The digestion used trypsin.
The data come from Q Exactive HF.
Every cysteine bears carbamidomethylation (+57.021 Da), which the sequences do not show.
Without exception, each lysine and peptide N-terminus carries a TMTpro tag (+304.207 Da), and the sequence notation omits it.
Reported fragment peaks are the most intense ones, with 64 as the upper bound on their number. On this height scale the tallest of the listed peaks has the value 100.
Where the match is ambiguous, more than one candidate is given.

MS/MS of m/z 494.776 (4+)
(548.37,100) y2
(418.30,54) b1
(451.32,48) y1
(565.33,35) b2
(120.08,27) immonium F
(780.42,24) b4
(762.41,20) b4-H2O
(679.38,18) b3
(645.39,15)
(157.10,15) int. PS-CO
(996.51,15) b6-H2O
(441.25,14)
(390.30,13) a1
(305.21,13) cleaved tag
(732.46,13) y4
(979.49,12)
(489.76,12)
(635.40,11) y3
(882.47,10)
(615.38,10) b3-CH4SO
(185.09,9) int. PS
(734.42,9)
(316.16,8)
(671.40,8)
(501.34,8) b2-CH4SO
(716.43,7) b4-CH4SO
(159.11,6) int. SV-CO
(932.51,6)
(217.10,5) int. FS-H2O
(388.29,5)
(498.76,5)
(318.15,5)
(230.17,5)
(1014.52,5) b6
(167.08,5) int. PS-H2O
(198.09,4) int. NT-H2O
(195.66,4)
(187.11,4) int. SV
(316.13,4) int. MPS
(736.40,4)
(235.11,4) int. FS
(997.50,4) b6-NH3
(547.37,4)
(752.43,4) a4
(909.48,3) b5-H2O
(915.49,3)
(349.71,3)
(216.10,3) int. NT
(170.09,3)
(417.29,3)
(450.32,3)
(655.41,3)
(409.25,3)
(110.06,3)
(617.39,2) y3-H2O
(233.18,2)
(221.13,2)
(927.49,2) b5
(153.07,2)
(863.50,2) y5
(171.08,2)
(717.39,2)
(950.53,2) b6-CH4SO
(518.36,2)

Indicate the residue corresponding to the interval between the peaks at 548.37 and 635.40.
The match is serine (S): gap 87.03, residue mass 87.03.

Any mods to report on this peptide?
The answer is yes: oxidation on M2.

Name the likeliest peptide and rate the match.
IM[+15.9949]NTFSVMPSPK [0.99]